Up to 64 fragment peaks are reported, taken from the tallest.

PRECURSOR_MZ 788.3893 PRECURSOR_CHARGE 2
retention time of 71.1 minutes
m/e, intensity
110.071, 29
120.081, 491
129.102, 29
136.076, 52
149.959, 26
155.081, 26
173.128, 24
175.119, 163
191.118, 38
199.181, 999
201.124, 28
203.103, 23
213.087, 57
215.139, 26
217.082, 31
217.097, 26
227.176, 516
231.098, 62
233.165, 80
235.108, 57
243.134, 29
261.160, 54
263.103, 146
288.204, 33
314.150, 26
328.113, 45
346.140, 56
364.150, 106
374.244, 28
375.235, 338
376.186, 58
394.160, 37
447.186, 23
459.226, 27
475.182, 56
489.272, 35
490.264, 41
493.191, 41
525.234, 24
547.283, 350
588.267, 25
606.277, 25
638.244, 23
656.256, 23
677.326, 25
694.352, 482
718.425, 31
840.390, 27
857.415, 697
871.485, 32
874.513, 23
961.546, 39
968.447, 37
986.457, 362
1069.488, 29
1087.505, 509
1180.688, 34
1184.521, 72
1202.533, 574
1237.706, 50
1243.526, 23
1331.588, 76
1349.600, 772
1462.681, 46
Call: LLFN(+0.98)TEYFGDSLR
Assignment confidence: firm, 99%
Modifications: deamidation on N4
Formula: C73H106N16O23
Mass error: +1.5 ppm
Share of listed intensity explained: 91%
Backbone bonds with an ion: 12 of 12
Order taken from the database: none
Peak assignments: 120.081 Imm-F, 136.076 Imm-Y, 173.128 int SL-CO, 175.119 y1, 199.181 a2, 201.124 int SL, 203.103 int TE-CO, 213.087 int TE-H2O, 217.082 int N(+0.98)T, 227.176 b2, 231.098 int TE, 233.165 int LF-CO, 235.108 int FN(+0.98)-CO, 261.160 int LF, 263.103 int FN(+0.98), 288.204 y2, 346.140 int FN(+0.98)T-H2O, 364.150 int FN(+0.98)T, 374.244 b3, 375.235 y3, 376.186 int LFN(+0.98), 394.160 int TEY, 489.272 b4, 490.264 y4, 493.191 int FN(+0.98)TE, 547.283 y5, 677.326 y6-NH3, 694.352 y6, 840.390 y7-NH3, 857.415 y7, 968.447 y8-H2O, 986.457 y8, 1069.488 b9-NH3, 1087.505 y9, 1184.521 b10-NH3, 1202.533 y10, 1331.588 y11-H2O, 1349.600 y11, 1462.681 y12

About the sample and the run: Proteins were subjected to digestion with trypsin. Setup: Orbitrap Exploris 480, HCD.